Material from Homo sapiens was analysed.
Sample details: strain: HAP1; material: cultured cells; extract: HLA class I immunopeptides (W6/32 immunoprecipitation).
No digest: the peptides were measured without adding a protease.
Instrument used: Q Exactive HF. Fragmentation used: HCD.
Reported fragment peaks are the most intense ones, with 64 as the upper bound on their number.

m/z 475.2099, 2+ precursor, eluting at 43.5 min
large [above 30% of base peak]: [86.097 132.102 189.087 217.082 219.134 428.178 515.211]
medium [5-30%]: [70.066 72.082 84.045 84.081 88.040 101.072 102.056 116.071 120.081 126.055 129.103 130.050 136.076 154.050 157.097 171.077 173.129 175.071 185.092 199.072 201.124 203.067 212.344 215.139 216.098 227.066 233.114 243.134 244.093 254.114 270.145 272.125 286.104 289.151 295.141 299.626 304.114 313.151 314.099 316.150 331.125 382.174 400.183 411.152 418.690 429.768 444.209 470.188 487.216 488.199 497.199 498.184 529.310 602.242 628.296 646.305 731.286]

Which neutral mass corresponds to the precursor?
948.405 Da, from (m/z − 1.00728) × 2.

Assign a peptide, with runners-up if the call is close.
SESPSQDSL (firm)

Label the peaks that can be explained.
86.097,L/I immonium
132.102,y1+
217.082,b2+
189.087,a2+
219.134,y2+
428.178,int(PSQD)
515.211,int(PSQDS)
70.066,P immonium
304.114,b3+
185.092,int(SP)
313.151,int(PSQ)
203.067,int(DS)
331.125,int(SQD)
101.072,Q immonium
295.141,int(PSQ-H2O)
84.045,E-H2O immonium
175.071,int(DS-CO)
201.124,y2-H2O+
199.072,b2-H2O+
157.097,int(SP-CO)
216.098,int(SQ)
400.183,int(SPSQ)
102.056,E immonium
286.104,b3-H2O+
470.188,b5-H2O+
244.093,int(QD)
254.114,int(SPS-H2O)
731.286,b7+
272.125,int(SPS)
646.305,y6+
88.040,D immonium
628.296,y6-H2O+
444.209,y4-H2O+
316.150,y3-H2O+
488.199,b5+

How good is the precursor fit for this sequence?
Against the calculated m/z of 475.2091, the error is +1.7 ppm.

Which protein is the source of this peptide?
Kanadaptin (SLC4A1AP, Q9BWU0), residues 474 to 482.